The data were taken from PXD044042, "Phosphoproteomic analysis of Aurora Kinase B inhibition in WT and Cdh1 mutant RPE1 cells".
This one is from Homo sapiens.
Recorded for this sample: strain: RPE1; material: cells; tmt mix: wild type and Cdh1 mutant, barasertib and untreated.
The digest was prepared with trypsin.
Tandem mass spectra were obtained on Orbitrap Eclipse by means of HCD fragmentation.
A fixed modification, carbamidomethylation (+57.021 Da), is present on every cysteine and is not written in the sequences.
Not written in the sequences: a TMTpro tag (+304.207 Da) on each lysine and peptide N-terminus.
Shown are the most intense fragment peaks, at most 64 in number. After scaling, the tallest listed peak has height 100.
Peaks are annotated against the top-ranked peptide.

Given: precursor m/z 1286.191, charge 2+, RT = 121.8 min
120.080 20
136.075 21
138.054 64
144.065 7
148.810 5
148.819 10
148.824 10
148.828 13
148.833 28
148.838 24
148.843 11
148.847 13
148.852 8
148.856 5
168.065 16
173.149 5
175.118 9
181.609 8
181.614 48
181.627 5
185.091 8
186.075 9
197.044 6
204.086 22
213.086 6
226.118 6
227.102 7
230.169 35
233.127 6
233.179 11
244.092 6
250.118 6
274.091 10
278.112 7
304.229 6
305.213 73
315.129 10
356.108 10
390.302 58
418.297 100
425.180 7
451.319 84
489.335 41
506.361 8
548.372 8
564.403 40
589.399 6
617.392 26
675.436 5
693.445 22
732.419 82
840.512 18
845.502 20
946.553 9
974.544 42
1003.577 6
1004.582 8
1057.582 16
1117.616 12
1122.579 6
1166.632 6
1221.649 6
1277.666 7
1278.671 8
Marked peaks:
m/z 451.319: y1
m/z 564.403: y2
m/z 693.445: y3
m/z 840.512: y4
m/z 1003.577: y5
m/z 1117.616: y6
m/z 418.297: b1
m/z 489.335: b2
m/z 617.392: b3
m/z 732.419: b4
m/z 845.502: b5
m/z 974.544: b6
m/z 675.436: y3-H2O
m/z 1057.582: b7-CH4SO
m/z 390.302: a1
m/z 589.399: a3
m/z 946.553: a6
m/z 1277.666: precursor-NH3^2
m/z 244.092: QD internal
m/z 250.118: NY-CO internal
m/z 278.112: NY internal
m/z 315.129: AQD internal
m/z 425.180: NYF internal
m/z 120.080: imm. F
m/z 136.075: imm. Y
m/z 305.213: cleaved tag
m/z 1004.582: y5 13C
Match: IAQDLEM[Oxidation]YGINYFEIK (prob. 0.99)
Elemental formula: C106[13C]14H185N21[15N]4O34S
Bonds covered: 12 of 15
Protein match: Ezrin (EZR, P15311)
Protein positions: 194-209